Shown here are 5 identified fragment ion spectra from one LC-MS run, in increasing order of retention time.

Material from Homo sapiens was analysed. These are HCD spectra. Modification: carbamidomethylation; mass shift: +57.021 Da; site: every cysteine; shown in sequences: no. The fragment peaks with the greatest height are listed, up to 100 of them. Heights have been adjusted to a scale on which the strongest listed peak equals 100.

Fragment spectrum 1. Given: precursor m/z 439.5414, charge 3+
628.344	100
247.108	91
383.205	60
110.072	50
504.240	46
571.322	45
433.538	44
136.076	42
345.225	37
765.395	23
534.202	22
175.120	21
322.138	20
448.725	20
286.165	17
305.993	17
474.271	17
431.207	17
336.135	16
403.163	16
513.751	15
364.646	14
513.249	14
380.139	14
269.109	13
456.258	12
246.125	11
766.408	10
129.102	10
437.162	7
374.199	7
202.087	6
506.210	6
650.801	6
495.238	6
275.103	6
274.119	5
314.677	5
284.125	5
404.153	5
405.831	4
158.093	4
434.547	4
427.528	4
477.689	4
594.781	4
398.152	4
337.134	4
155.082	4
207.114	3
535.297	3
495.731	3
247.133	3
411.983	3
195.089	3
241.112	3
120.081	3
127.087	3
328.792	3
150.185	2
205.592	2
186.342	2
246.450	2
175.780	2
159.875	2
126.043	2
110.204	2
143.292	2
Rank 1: QYEMHGPEGLR
How sure: 0.99
Modified residues: none
Calculated mass: 1315.5979 Da
Organism: Homo sapiens
Identified fragments: Imm-H 110.072, GP-CO internal 127.087, Imm-Y 136.076, GP internal 155.082, y(1)-NH3 158.093, y(1) 175.120, HG internal 195.089, MH-CO internal 241.112, MH internal 269.109, b(2)-H2O 274.119, b(2)-NH3 275.103, GPE internal 284.125, y(5)++ 286.165, y(6)++ 314.677, b(5)-H2O++ 336.135, y(3) 345.225, b(6)-H2O++ 364.646, y(7)-H2O++ 374.199, EMH-H2O internal 380.139, y(7)++ 383.205, EMH internal 398.152, b(3)-H2O 403.163, b(3)-NH3 404.153, prec-H2O+++ 433.538, y(8)++ 448.725, y(4)-H2O 456.258, y(4) 474.271, b(8)-H2O++ 477.689, y(9)-H2O++ 504.240, b(9)-H2O++ 506.210, y(9)++ 513.249, y(9)++ 13C 513.751, b(4)-H2O 534.202, y(5) 571.322, y(10)++ 594.781, y(6) 628.344, y(7) 765.395

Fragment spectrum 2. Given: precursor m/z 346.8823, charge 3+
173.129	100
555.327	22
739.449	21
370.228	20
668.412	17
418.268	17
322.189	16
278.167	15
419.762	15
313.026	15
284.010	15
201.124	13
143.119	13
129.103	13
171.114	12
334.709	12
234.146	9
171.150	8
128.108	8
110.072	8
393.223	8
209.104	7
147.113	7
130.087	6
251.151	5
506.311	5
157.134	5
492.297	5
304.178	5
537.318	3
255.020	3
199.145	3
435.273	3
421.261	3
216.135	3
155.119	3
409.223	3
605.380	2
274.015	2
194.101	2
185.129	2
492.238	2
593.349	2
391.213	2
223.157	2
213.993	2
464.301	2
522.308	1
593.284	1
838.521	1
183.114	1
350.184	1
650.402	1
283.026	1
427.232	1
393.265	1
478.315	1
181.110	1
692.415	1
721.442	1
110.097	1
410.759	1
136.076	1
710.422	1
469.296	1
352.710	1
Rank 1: TVVALHALSK
How sure: 0.99
Modified residues: none
Calculated mass: 1037.6233 Da
Organism: Homo sapiens
Identified fragments: Imm-H 110.072, y(1)-H2O 129.103, y(1)-NH3 130.087, VA-CO internal 143.119, y(1) 147.113, AL-CO internal 157.134, VA internal 171.114, VV-CO internal 171.150, a(2) 173.129, HA-CO internal 181.110, b(2)-H2O 183.114, AL internal 185.129, VV internal 199.145, b(2) 201.124, HA internal 209.104, y(2)-H2O 216.135, LH-CO internal 223.157, y(2) 234.146, LH internal 251.151, y(5)++ 278.167, ALH internal 322.189, y(6)++ 334.709, y(7)++ 370.228, ALHA internal 393.223, HALS internal 409.223, y(8)-H2O++ 410.759, y(4) 418.268, y(8)++ 419.762, LHAL internal 435.273, y(9)++ 469.296, y(5)-H2O 537.318, y(5) 555.327, y(6)-H2O 650.402, y(6) 668.412, b(7) 692.415, y(7)-H2O 721.442, y(7) 739.449, y(8) 838.521

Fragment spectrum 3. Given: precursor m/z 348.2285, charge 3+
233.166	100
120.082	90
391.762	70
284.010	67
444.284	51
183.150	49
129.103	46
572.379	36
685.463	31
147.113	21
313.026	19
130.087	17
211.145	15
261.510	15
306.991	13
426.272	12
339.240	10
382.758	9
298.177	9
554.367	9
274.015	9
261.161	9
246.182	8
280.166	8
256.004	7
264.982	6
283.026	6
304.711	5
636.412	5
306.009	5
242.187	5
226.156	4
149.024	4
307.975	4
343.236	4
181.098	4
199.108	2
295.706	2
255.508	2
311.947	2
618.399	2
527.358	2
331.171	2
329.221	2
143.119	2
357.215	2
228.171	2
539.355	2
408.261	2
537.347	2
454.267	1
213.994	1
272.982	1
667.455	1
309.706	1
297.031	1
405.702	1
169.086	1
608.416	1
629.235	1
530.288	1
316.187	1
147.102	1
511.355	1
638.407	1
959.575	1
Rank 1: FIPLKPTVK
How sure: 0.99
Modified residues: none
Calculated mass: 1041.6587 Da
Identified fragments: Imm-F 120.082, y(1)-H2O 129.103, y(1)-NH3 130.087, y(1) 147.113, PT-H2O internal 181.098, IP-CO internal 183.150, PT internal 199.108, IP internal 211.145, KP internal 226.156, y(2)-H2O 228.171, a(2) 233.166, LK internal 242.187, y(2) 246.182, b(2) 261.161, y(7)+++ 261.510, PTV-H2O internal 280.166, PTV internal 298.177, y(3)-H2O 329.221, PLK internal 339.240, y(6)++ 343.236, y(7)-H2O++ 382.758, y(7)++ 391.762, y(4)-H2O 426.272, y(4) 444.284, y(5)-H2O 554.367, y(5) 572.379, PLKPTV internal 636.412, y(6)-H2O 667.455, y(6) 685.463

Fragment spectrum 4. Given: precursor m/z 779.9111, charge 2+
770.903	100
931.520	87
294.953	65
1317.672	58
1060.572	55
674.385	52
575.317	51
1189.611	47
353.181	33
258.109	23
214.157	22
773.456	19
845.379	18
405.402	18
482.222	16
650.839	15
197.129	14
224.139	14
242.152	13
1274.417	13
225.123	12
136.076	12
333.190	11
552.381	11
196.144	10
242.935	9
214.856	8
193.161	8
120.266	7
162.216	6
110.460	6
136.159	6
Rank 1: QIQEEGTVVELTGR
How sure: 0.99
Modified residues: none
Calculated mass: 1557.7999 Da
Organism: Homo sapiens
Identified fragments: a(2) 214.157, b(2)-H2O 224.139, b(2)-NH3 225.123, b(2) 242.152, QE internal 258.109, y(3) 333.190, b(3)-NH3 353.181, b(4)-NH3 482.222, y(5) 575.317, y(6) 674.385, prec-H2O++ 770.903, y(7) 773.456, y(9) 931.520, y(10) 1060.572, y(11) 1189.611, y(12) 1317.672

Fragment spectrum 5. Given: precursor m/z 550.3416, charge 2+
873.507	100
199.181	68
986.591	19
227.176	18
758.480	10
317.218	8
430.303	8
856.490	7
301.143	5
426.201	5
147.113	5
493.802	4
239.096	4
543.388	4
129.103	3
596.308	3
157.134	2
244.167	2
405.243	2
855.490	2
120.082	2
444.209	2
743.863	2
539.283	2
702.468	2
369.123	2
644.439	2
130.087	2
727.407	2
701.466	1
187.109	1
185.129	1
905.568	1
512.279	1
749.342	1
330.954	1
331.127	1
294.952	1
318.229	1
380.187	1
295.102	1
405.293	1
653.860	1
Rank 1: ILN(+0.98)GGTLLGLK
How sure: 0.99
Modified residues: deamidation on N3
Calculated mass: 1098.6649 Da
Organism: Homo sapiens
Identified fragments: y(1)-H2O 129.103, y(1)-NH3 130.087, y(1) 147.113, a(2) 199.181, b(2) 227.176, y(3) 317.218, N(+0.98)GGT internal 331.127, y(4) 430.303, y(10)++ 493.802, b(6)-H2O 539.283, y(5) 543.388, y(6) 644.439, y(8) 758.480, y(9)-H2O 855.490, y(9) 873.507, y(10) 986.591